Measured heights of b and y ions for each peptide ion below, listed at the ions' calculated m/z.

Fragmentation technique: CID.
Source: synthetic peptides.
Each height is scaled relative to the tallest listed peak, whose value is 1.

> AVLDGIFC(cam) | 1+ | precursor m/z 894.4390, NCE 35
326.117, 0.27 (y2+)
399.224, 0.09 (b4+)
439.201, 0.03 (y3+)
456.245, 0.28 (b5+)
496.222, 0.13 (y4+)
569.329, 1.00 (b6+)
611.249, 0.17 (y5+)
716.398, 0.71 (b7+)
724.333, 0.47 (y6+)

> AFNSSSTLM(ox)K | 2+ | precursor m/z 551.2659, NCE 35
219.113, 0.23 (b2+)
294.148, 0.08 (y2+)
333.156, 0.07 (b3+)
407.232, 0.05 (y3+)
420.188, 0.19 (b4+)
442.213, 0.21 (y8++)
507.220, 0.07 (b5+)
508.280, 0.08 (y4+)
515.747, 0.18 (y9++)
594.252, 0.01 (b6+)
595.312, 0.29 (y5+)
682.344, 0.59 (y6+)
769.376, 0.48 (y7+)
808.384, 0.03 (b8+)
883.419, 1.00 (y8+)
955.419, 0.08 (b9+)

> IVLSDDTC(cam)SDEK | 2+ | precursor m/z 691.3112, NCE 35
213.160, 0.13 (b2+)
276.155, 0.04 (y2+)
326.244, 0.09 (b3+)
391.182, 0.03 (y3+)
413.276, 0.04 (b4+)
478.214, 0.06 (y4+)
528.303, 0.06 (b5+)
585.235, 0.71 (y10++)
634.769, 0.10 (y11++)
638.245, 0.09 (y5+)
643.330, 0.06 (b6+)
739.293, 0.10 (y6+)
744.377, 0.02 (b7+)
854.320, 0.14 (y7+)
904.408, 0.03 (b8+)
969.347, 0.28 (y8+)
991.440, 0.02 (b9+)
1056.379, 0.72 (y9+)
1106.467, 0.06 (b10+)
1169.463, 1.00 (y10+)
1235.510, 0.02 (b11+)
1268.531, 0.01 (y11+)

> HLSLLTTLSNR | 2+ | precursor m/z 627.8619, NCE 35
251.150, 0.39 (b2+)
338.182, 0.04 (b3+)
376.194, 0.05 (y3+)
451.266, 0.05 (b4+)
489.278, 0.05 (y4+)
564.350, 0.13 (b5+)
590.326, 0.09 (y5+)
665.398, 0.04 (b6+)
691.373, 0.26 (y6+)
766.446, 0.02 (b7+)
804.457, 0.20 (y7+)
879.530, 0.04 (b8+)
917.541, 0.16 (y8+)
966.562, 0.01 (b9+)
1004.573, 1.00 (y9+)
1117.658, 0.13 (y10+)

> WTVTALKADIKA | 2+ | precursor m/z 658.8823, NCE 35
218.150, 0.07 (y2+)
288.134, 0.10 (b2+)
331.234, 0.40 (y3+)
387.203, 0.02 (b3+)
400.737, 0.02 (b7++)
415.261, 0.01 (y8++)
436.255, 0.02 (b8++)
446.261, 0.05 (y4+)
465.785, 0.03 (y9++)
488.250, 0.06 (b4+)
493.769, 0.03 (b9++)
515.319, 0.16 (y10++)
517.298, 0.09 (y5+)
550.311, 0.04 (b10++)
559.287, 0.05 (b5+)
565.843, 0.10 (y11++)
614.358, 0.18 (b11++)
645.393, 0.14 (y6+)
672.372, 0.05 (b6+)
758.477, 0.22 (y7+)
800.466, 0.04 (b7+)
829.514, 0.18 (y8+)
871.504, 0.06 (b8+)
930.562, 0.35 (y9+)
986.531, 1.00 (b9+)
1029.630, 0.23 (y10+)
1099.615, 0.42 (b10+)
1130.678, 0.02 (y11+)

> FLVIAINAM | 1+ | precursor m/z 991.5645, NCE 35
360.228, 0.03 (b3+)
448.222, 0.02 (y4+)
473.312, 0.04 (b4+)
519.260, 0.05 (y5+)
544.349, 0.43 (b5+)
632.344, 0.27 (y6+)
657.433, 0.43 (b6+)
731.412, 0.03 (y7+)
771.476, 0.18 (b7+)
842.513, 1.00 (b8+)

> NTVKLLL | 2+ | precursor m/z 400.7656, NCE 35
132.102, 0.12 (y1+)
216.098, 0.45 (b2+)
245.186, 0.04 (y2+)
315.166, 0.12 (b3+)
335.218, 0.06 (b6++)
343.744, 0.08 (y6++)
358.270, 0.02 (y3+)
486.365, 0.34 (y4+)
556.345, 0.05 (b5+)
585.433, 1.00 (y5+)
669.429, 0.39 (b6+)
686.481, 0.03 (y6+)

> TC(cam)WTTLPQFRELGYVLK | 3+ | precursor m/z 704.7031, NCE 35
262.086, 0.11 (b2+)
448.165, 0.05 (b3+)
549.213, 0.03 (b4+)
626.856, 0.01 (y10++)
675.382, 0.35 (y11++)
692.434, 0.02 (y6+)
731.924, 0.13 (y12++)
763.344, 0.02 (b6+)
782.448, 0.26 (y13++)
832.972, 0.64 (y14++)
926.012, 0.99 (y15++)
926.956, 1.00 (b15++)
983.498, 0.02 (b16++)

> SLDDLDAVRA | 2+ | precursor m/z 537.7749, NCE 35
201.123, 0.16 (b2+)
246.156, 0.27 (y2+)
316.150, 0.08 (b3+)
345.224, 0.12 (y3+)
416.262, 0.19 (y4+)
431.177, 0.12 (b4+)
437.717, 0.03 (y8++)
493.251, 1.00 (b9++)
531.289, 0.27 (y5+)
544.261, 0.05 (b5+)
644.373, 0.14 (y6+)
659.288, 0.10 (b6+)
730.325, 0.07 (b7+)
759.400, 0.19 (y7+)
829.394, 0.24 (b8+)
874.427, 0.74 (y8+)

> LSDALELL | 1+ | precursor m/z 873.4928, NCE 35
387.187, 0.02 (b4+)
487.313, 0.02 (y4+)
500.271, 0.08 (b5+)
558.350, 0.04 (y5+)
629.314, 0.41 (b6+)
673.377, 0.03 (y6+)
742.398, 1.00 (b7+)
760.409, 0.26 (y7+)

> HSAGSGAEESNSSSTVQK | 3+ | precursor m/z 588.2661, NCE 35
275.171, 0.21 (y2+)
349.149, 0.11 (b8++)
368.695, 0.04 (y7++)
374.240, 0.23 (y3+)
413.670, 0.34 (b9++)
425.717, 0.09 (y8++)
457.186, 0.40 (b10++)
469.233, 0.15 (y9++)
475.287, 0.51 (y4+)
497.210, 0.09 (b6+)
514.207, 0.21 (b11++)
533.754, 0.11 (y10++)
557.723, 1.00 (b12++)
562.320, 0.53 (y5+)
568.247, 0.38 (b7+)
598.276, 0.02 (y11++)
601.239, 0.09 (b13++)
644.755, 0.15 (b14++)
649.352, 0.79 (y6+)
662.305, 0.02 (y13++)
695.279, 0.13 (b15++)
697.290, 0.40 (b8+)
736.384, 0.94 (y7+)
744.813, 0.43 (b16++)
808.843, 1.00 (b17++)
826.333, 0.40 (b9+)
850.427, 0.28 (y8+)
913.365, 0.06 (b10+)
937.458, 0.17 (y9+)
1027.408, 0.04 (b11+)
1066.501, 0.06 (y10+)